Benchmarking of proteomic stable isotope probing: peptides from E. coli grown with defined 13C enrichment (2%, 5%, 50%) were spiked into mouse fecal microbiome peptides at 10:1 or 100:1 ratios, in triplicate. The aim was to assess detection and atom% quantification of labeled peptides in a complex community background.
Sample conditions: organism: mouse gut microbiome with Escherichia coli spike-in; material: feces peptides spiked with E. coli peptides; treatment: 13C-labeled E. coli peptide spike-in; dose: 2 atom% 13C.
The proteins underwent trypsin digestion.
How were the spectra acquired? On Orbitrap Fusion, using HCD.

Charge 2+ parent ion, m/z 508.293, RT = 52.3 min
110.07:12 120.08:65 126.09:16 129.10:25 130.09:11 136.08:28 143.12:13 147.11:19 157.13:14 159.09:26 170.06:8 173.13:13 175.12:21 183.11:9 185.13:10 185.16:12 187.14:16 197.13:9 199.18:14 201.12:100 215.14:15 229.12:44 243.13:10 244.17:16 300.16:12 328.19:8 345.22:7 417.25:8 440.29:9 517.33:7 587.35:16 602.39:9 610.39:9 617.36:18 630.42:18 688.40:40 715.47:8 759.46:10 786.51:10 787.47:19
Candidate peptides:
- DLVATVLER (almost certain)
Chemical formula: C44H78N12O15 | Monoisotopic mass: 1014.5710 Da | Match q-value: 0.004 | Termini: one end was not made by the enzyme | Residues the ladder does not order: D1-L2, T5-V6, L7-E8
Peak annotations: y1 = 175.12 | y3 = 417.25 | y5 = 617.36 | y6 = 688.40 | y7 = 787.47 | b2 = 229.12 | b3 = 328.19 | a2 = 201.12